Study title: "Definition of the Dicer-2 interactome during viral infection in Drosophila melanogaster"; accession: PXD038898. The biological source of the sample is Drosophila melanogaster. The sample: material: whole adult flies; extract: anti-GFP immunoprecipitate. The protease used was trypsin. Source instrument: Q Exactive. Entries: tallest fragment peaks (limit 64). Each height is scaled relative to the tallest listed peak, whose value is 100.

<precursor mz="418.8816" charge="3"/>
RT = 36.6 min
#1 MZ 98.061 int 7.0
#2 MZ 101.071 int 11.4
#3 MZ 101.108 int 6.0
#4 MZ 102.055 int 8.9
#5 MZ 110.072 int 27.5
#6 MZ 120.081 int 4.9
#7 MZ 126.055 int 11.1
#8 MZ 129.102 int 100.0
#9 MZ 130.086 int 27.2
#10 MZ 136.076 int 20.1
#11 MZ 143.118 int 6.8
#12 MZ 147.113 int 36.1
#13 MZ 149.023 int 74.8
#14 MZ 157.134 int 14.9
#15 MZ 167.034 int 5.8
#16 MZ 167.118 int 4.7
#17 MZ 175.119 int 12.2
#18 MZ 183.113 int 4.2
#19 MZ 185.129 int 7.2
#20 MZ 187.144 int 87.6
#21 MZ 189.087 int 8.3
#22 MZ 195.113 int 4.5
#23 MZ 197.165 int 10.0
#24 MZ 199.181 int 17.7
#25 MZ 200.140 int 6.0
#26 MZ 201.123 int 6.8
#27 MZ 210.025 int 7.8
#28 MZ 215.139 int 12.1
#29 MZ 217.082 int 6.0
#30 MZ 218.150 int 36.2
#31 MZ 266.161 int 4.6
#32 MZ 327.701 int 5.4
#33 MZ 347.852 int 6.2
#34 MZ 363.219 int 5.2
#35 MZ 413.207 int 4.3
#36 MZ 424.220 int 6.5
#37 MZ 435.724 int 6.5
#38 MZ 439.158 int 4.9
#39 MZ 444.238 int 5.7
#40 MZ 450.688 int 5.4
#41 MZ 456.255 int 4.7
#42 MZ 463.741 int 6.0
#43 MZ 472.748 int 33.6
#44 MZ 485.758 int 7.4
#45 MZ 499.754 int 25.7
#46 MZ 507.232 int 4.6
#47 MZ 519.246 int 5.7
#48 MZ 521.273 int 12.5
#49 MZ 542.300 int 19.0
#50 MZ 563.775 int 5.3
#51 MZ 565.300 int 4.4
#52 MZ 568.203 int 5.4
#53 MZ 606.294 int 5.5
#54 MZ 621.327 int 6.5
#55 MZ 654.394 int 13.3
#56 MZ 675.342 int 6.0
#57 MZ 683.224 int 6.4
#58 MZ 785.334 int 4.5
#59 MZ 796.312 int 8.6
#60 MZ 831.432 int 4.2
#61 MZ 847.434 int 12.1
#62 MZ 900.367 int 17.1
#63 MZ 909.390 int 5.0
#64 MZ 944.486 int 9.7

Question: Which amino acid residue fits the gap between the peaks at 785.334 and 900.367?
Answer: The peaks are 115.033 apart, matching aspartate (D) with residue mass 115.027.

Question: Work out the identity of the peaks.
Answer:
147.113 → y1 +K
218.150 → y2 +A
785.334 → y7
900.367 → y8 +D
450.688 → y8^2
507.232 → y9^2 +I
563.775 → y10^2 +L
519.246 → b9^2
129.102 → y1-H2O
130.086 → y1-NH3
200.140 → y2-H2O
201.123 → y2-NH3
101.108 → a1
413.207 → p-NH3^3
439.158 → int. DEGH
102.055 → imm. E
110.072 → imm. H

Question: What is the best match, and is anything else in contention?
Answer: KLIDEGHEDAK (firm, 99%)

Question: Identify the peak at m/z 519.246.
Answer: The ion at m/z 519.246 is b9^2, corresponding to the first 9 residues (KLIDEGHED), charge 2+.

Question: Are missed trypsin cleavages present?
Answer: The number of missed sites is 1: after K1.

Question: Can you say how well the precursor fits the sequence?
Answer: The theoretical value, m/z 418.8823, yields a relative error of -1.8 ppm.